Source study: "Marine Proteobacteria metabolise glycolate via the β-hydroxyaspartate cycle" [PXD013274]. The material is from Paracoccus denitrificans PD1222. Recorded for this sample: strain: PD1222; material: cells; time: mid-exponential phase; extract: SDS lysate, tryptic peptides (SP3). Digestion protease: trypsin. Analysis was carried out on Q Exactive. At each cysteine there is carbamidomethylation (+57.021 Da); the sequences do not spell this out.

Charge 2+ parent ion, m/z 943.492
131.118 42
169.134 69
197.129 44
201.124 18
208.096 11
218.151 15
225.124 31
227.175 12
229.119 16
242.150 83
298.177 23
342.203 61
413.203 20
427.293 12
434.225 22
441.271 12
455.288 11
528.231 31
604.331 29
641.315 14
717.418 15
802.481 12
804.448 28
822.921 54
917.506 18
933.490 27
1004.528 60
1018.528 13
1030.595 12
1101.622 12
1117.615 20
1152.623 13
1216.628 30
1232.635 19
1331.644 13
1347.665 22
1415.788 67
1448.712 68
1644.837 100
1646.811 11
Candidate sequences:
1. IQPVTDDIAESLGLSEAK: near certain
Chemical formula: C81H136N20O31
Backbone bonds with an ion: 12 of 17
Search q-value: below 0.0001
Protein: Probable periplasmic serine endoprotease DegP-like (Pden_1382, A1B1T9)
Location: 312-329
Observed mass: 1884.969 Da
Annotation:
131.118 42 ?
169.134 69 internal-PV-28
197.129 44 internal-PV
201.124 18 y2-17
208.096 11 ?
218.151 15 y2
225.124 31 b2-17
227.175 12 ?
229.119 16 internal-DI
242.150 83 b2
298.177 23 internal-PVT
342.203 61 ?
413.203 20 internal-PVTD
427.293 12 ?
434.225 22 y4
441.271 12 ?
455.288 11 ?
528.231 31 internal-PVTDD
604.331 29 y6
641.315 14 internal-PVTDDI
717.418 15 y7
802.481 12 ?
804.448 28 y8
822.921 54 y16^2
917.506 18 ?
933.490 27 y9
1004.528 60 y10
1018.528 13 ?
1030.595 12 ?
1101.622 12 ?
1117.615 20 y11
1152.623 13 ?
1216.628 30 ?
1232.635 19 y12
1331.644 13 ?
1347.665 22 y13
1415.788 67 ?
1448.712 68 y14
1644.837 100 y16
1646.811 11 ?
Probable second peptide in the scan: LLDIVDPTPQTVDALM(+15.99)K/2 at m/z 943.00, with b2 227.175, b3 342.203, b4 455.288, y9 1018.528, y11 1216.628